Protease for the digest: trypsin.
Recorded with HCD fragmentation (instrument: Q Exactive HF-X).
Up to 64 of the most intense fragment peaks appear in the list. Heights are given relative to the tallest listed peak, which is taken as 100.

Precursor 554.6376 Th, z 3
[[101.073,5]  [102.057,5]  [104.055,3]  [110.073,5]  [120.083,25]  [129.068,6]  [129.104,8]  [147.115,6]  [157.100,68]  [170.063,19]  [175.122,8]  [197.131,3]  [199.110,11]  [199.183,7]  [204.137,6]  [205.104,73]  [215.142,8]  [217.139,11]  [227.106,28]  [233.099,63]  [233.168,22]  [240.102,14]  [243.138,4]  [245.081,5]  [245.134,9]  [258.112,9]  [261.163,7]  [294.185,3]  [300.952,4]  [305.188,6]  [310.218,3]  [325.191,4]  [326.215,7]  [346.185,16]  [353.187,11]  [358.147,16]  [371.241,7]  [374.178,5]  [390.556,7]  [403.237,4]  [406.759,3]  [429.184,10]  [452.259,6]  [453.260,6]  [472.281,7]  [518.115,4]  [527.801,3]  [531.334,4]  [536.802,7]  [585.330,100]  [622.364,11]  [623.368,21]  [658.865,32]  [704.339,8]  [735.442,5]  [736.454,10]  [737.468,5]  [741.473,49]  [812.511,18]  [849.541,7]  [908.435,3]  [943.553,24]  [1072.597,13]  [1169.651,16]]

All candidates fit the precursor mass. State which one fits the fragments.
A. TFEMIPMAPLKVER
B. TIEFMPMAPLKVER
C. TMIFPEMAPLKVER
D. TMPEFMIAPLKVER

Which one? C, TMIFPEMAPLKVER. Per candidate, the matched b and y ions number 9 for A, 10 for B, 16 for C and 8 for D.

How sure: confident
Peak assignments:
- y1, 175.122
- y3, 403.237
- y4, 531.334
- y6, 741.473
- y6++, 371.241
- y7, 812.511
- y7++, 406.759
- y8, 943.553
- y8++, 472.281
- y9, 1072.597
- y9++, 536.802
- y10, 1169.651
- y10++, 585.330
- y11++, 658.865
- b2, 233.099
- b3, 346.185
- y9-H2O++, 527.801
- a2, 205.104
- internal-PE-CO, 199.110
- internal-MI-CO, 217.139
- internal-PE, 227.106
- internal-IF-CO, 233.168
- internal-MI, 245.134
- internal-IF, 261.163
- internal-PEM, 358.147
- internal-FPE, 374.178
- internal-PEMA, 429.184
- immonium E, 102.057
- immonium M, 104.055
- immonium F, 120.083